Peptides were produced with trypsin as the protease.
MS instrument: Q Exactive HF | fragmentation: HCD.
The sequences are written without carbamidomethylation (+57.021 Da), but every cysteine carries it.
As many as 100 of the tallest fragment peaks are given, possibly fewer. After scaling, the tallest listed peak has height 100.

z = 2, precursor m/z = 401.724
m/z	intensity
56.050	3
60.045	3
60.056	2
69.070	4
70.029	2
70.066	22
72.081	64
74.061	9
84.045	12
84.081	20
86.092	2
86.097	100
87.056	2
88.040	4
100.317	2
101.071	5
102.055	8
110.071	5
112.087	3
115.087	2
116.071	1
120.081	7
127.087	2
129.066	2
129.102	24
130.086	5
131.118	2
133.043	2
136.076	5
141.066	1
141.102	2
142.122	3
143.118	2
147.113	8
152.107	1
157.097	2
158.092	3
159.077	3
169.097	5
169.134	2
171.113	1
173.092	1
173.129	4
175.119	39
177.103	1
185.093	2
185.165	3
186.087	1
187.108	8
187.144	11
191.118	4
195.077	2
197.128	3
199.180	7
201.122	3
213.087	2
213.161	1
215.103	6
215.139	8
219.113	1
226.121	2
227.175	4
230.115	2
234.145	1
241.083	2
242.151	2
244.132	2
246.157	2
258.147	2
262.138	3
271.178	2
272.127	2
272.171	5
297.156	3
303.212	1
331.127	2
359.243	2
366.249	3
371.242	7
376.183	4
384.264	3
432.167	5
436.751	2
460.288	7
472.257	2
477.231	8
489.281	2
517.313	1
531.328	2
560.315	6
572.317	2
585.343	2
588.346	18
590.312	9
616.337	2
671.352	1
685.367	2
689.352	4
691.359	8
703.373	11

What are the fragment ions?
y1 (175.119); y2 (246.157); y3 (359.243); y4 (460.288); y5 (531.328); y6 (588.346); y7 (703.373); b2 (215.103); b3 (272.127); y1-NH3 (158.092); y7-H2O (685.367); a2 (187.108); a3 (244.132); int GA-CO (101.071); int GA (129.066); int AT (173.092); int TL-CO (187.144); int TL-H2O (197.128); int TL (215.139); int GAT (230.115); V immonium (72.081); T immonium (74.061); L/I immonium (86.097); D immonium (88.040); R-NH3 immonium (112.087)

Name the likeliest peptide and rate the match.
VDGATLAR (confidence 0.99)

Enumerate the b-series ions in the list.
b2 and b3.

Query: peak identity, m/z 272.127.
m/z 272.127 = b3; the first 3 residues (VDG), charge 1+.

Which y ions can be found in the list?
y1, y2, y3, y4, y5, y6 and y7.

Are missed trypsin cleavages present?
It has none.